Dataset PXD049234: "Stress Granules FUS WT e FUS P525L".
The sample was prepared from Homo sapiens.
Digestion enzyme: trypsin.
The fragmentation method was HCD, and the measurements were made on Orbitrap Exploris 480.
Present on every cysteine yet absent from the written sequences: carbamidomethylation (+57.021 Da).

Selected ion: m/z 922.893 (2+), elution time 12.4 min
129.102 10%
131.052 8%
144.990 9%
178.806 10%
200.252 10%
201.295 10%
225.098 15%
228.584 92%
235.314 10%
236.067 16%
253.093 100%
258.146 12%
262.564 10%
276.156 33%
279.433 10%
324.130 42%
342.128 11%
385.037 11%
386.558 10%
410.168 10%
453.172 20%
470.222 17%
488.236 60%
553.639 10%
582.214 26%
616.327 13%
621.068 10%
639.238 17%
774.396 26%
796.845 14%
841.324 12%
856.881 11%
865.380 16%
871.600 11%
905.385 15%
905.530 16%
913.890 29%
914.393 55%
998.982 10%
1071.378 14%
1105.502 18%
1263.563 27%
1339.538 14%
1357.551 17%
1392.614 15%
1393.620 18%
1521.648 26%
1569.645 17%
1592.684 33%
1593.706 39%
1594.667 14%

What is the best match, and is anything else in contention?
DHAEEGTSEDGTKPDEK, almost certain

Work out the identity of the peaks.
129.102 -> y1-18, 225.098 -> a2, 253.093 -> b2, 258.146 -> y2-18, 276.156 -> y2, 324.130 -> b3, 342.128 -> internal PDE, 453.172 -> b4, 470.222 -> y4-18, 488.236 -> y4, 582.214 -> b5, 616.327 -> y5, 639.238 -> b6, 774.396 -> y7, 796.845 -> y15^2+, 841.324 -> b16-17^2+, 865.380 -> y16^2+, 913.890 -> precursor-18^2+, 914.393 -> precursor-18^2+ 13C, 1071.378 -> b10, 1105.502 -> y10, 1263.563 -> y12, 1339.538 -> b13-18, 1357.551 -> b13, 1392.614 -> y13, 1393.620 -> y13 13C, 1521.648 -> y14, 1569.645 -> b15, 1592.684 -> y15

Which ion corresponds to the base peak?
At m/z 253.093 the ion is b2, which denotes the first 2 residues (DH), charge 1+.

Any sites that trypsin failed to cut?
Missed cleavages: none.

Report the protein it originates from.
G patch domain-containing protein 8 (GPATCH8, Q9UKJ3), residues 321 to 337.

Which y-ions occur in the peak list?
y2, y4, y5, y7, y10, y12, y13, y14, y15 and y16.